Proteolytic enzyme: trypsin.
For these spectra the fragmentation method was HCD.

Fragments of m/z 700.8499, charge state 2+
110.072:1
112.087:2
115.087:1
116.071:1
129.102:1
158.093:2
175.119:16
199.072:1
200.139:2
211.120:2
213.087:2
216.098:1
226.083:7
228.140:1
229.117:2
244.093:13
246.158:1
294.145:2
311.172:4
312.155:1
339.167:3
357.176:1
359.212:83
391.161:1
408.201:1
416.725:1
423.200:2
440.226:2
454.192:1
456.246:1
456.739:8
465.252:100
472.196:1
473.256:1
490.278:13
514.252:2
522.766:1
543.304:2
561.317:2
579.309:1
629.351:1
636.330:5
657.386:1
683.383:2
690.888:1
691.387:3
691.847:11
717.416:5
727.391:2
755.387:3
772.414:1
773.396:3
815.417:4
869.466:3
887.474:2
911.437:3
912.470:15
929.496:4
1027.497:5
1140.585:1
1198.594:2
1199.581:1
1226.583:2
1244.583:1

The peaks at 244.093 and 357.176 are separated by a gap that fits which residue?
The distance between the peaks is 113.083, which fits the residue mass of leucine or isoleucine (L/I), 113.084.

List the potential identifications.
- ENIDPDARPFAR, near certain

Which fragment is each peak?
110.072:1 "n/a"
112.087:2 "immonium R-NH3"
115.087:1 "n/a"
116.071:1 "n/a"
129.102:1 "n/a"
158.093:2 "y1-NH3"
175.119:16 "y1"
199.072:1 "n/a"
200.139:2 "n/a"
211.120:2 "n/a"
213.087:2 "internal-DP"
216.098:1 "a2"
226.083:7 "b2-H2O"
228.140:1 "n/a"
229.117:2 "internal-ID"
244.093:13 "b2"
246.158:1 "y2"
294.145:2 "n/a"
311.172:4 "n/a"
312.155:1 "n/a"
339.167:3 "b3-H2O"
357.176:1 "b3"
359.212:83 "y6++"
391.161:1 "n/a"
408.201:1 "n/a"
416.725:1 "y7++"
423.200:2 "n/a"
440.226:2 "internal-PDAR"
454.192:1 "b4-H2O"
456.246:1 "y8-H2O++"
456.739:8 "y8-NH3++"
465.252:100 "y8++"
472.196:1 "n/a"
473.256:1 "y4-NH3"
490.278:13 "y4"
514.252:2 "y9-NH3++"
522.766:1 "y9++"
543.304:2 "n/a"
561.317:2 "n/a"
579.309:1 "y10++"
629.351:1 "y5-NH3"
636.330:5 "y11++"
657.386:1 "n/a"
683.383:2 "n/a"
690.888:1 "n/a"
691.387:3 "n/a"
691.847:11 "prec-H2O++"
717.416:5 "y6"
727.391:2 "n/a"
755.387:3 "n/a"
772.414:1 "n/a"
773.396:3 "n/a"
815.417:4 "y7-NH3"
869.466:3 "n/a"
887.474:2 "n/a"
911.437:3 "n/a"
912.470:15 "y8-NH3"
929.496:4 "y8"
1027.497:5 "y9-NH3"
1140.585:1 "y10-NH3"
1198.594:2 "a11"
1199.581:1 "n/a"
1226.583:2 "b11"
1244.583:1 "n/a"

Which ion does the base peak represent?
m/z 465.252 is assigned as y8++, that is, the last 8 residues (PDARPFAR), charge 2+.